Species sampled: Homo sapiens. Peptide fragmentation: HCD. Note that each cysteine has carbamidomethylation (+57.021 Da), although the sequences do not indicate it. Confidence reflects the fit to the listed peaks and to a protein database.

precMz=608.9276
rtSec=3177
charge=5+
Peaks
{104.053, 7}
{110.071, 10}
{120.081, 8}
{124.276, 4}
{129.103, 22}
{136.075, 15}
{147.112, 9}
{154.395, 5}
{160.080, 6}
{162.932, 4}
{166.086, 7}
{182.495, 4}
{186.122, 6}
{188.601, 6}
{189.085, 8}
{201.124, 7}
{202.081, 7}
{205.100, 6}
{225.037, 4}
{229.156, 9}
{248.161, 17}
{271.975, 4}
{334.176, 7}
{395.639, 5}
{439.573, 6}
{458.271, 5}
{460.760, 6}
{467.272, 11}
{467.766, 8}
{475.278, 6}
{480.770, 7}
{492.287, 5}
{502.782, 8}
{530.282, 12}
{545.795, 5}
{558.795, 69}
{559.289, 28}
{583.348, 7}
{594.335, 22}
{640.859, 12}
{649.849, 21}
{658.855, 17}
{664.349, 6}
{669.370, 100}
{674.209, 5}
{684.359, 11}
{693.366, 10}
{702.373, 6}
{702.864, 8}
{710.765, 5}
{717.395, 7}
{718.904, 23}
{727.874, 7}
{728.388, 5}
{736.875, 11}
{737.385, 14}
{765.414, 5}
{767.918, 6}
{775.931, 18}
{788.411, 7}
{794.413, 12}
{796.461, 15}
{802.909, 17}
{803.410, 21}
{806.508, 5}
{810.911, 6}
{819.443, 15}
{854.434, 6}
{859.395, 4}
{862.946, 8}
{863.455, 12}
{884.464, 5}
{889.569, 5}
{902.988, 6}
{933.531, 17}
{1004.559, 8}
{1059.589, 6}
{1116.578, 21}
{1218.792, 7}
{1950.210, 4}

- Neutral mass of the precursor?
  M = (m/z − 1.00728) × 5 = 3039.602 Da.

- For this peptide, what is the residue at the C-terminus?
  Residue: lysine (K).

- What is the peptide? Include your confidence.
  MTKDGRISVAGVTSSNVGYLAHAIHQVTK
Conf.: 99%

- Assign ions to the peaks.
  M immonium (104.053), H immonium (110.071), y(1)-H2O (129.103), Y immonium (136.075), y(1) (147.112), TS internal (189.085), IS internal (201.124), SN internal (202.081), a(2) (205.100), y(2) (248.161), GYL internal (334.176), b(13) 3+ (439.573), y(8) 2+ (467.272), y(4) (475.278), y(9) 2+ (502.782), b(10) 2+ (530.282), b(11) 2+ (558.795), y(5)-H2O (594.335), y(11) 2+ (640.859), b(13)-H2O 2+ (649.849), b(13) 2+ (658.855), y(12) 2+ (669.370), b(14)-H2O 2+ (693.366), b(14) 2+ (702.373), y(13) 2+ (718.904), b(15)-H2O 2+ (736.875), b(15)-NH3 2+ (737.385), y(14) 2+ (775.931), y(7) (796.461), b(16) 2+ (802.909), b(16) 2+ iso1 (803.410), y(15) 2+ (819.443), y(16)-NH3 2+ (854.434), y(16) 2+ (862.946), y(16) 2+ iso1 (863.455), y(8) (933.531), y(9) (1004.559), b(11) (1116.578)

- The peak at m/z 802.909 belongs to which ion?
  The signal at m/z 802.909 corresponds to b(16) 2+, namely the first 16 residues (MTKDGRISVAGVTSSN), charge 2+.

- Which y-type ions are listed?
  y1, y2, y4, y7, y8, y9, y11, y12, y13, y14, y15 and y16.